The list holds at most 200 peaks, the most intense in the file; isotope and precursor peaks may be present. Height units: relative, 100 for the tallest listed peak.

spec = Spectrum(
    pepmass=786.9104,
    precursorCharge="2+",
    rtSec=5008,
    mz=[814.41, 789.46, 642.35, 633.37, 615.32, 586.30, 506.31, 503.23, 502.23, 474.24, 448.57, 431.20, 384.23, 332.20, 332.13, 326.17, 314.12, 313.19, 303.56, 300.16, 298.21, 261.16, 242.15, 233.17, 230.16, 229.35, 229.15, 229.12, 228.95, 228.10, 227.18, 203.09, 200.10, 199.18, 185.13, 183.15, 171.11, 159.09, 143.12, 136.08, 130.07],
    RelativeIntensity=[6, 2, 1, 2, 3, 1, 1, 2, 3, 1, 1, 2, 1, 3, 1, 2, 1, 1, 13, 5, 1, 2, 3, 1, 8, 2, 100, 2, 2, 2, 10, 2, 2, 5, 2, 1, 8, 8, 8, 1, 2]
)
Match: AVEMALQAWSSAVPL
Probability: 99%
Lower-ranked matches: none
Modified residues: none; Precursor mass error: +2.8 ppm; Share of listed intensity explained: 75%; Species: Equus caballus
Peak identities: 229.15: y2; 143.12: a2; 159.09: imm W; 171.11: b2; 230.16: y2 isotope; 814.41: b8; 300.16: b3; 615.32: b6; 242.15: internal LQ; 502.23: b5; 185.13: internal AL; 431.20: b4; 503.23: b5 isotope; 200.10: internal QA; 229.12: internal VE; 203.09: internal MA; 313.19: internal ALQ; 474.24: a5; 314.12: internal EMA-H2O; 332.13: internal EMA; 384.23: internal ALQA

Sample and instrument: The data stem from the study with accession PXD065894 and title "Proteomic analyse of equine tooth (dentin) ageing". The biological material was derived from Equus caballus. Sample conditions: material: dentin. Digestion was done with trypsin. Recorded on Q Exactive HF.